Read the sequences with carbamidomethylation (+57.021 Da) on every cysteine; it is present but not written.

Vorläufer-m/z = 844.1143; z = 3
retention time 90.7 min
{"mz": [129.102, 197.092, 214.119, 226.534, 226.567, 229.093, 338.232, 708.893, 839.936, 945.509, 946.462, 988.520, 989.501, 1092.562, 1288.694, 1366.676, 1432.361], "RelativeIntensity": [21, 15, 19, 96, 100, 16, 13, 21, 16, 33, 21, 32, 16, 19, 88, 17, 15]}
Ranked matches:
- VNNNLSPLFDKPVDDITFNVLR, highly likely, 90%
Modifications: none
Monoisotopic mass: 2529.3227 Da
Explained intensity: 38%
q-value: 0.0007
From protein: Zn(2)-C6 fungal-type domain-containing protein (FOMPIDRAFT_1048652, S8E8Z9)
Residues the ladder does not order: V1-N2, N3-L5, S6-L8, F9-D10, P12-V13, D14-R22
Explained peaks:
197.092	b2-NH3
214.119	b2
708.893	y12 2+
839.936	y14 2+
988.520	y17 2+
1092.562	y9
1288.694	y11

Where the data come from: Taxonomy: Fomitopsis pinicola. Digestion enzyme: trypsin. Mass spectrometer used: Orbitrap Exploris 480.